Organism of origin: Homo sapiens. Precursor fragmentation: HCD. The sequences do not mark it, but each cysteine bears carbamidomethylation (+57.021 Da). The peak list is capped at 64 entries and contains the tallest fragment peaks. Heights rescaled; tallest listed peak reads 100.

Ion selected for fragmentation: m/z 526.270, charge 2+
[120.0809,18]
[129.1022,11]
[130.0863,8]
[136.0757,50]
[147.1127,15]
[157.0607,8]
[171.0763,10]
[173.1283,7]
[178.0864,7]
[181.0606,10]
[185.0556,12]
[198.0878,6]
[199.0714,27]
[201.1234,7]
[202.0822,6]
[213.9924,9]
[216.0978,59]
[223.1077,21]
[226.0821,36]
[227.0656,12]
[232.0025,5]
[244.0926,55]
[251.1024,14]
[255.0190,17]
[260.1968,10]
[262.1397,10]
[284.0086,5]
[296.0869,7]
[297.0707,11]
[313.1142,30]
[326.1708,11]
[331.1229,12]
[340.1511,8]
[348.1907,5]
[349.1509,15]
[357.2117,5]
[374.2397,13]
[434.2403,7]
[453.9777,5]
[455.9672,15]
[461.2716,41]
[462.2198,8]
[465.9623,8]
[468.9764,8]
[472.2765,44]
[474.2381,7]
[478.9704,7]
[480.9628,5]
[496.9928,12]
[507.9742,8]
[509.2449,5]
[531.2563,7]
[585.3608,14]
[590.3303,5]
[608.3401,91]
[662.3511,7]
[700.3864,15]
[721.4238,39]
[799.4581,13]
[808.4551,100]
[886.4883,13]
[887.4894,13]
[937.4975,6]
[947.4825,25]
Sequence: NESIFSNIK
Reliability: 0.90
Chemical formula: C46H74N12O16
Calculated monoisotopic mass: 1050.5346 Da
Share of listed intensity explained: 55%
Bond coverage: 8 of 8
Species: Homo sapiens
Peak labels:
120.0809 → imm(F)
129.1022 → y1-H2O
130.0863 → y1-NH3
147.1127 → y1
173.1283 → internal SI-CO
201.1234 → internal SI
202.0822 → internal SN
216.0978 → a2
226.0821 → b2-H2O
227.0656 → b2-NH3
244.0926 → b2
260.1968 → y2
313.1142 → b3-H2O
331.1229 → b3
348.1907 → internal SIF
349.1509 → internal FSN
357.2117 → y3-NH3
374.2397 → y3
461.2716 → y4
590.3303 → y5-H2O
608.3401 → y5
721.4238 → y6
808.4551 → y7
937.4975 → y8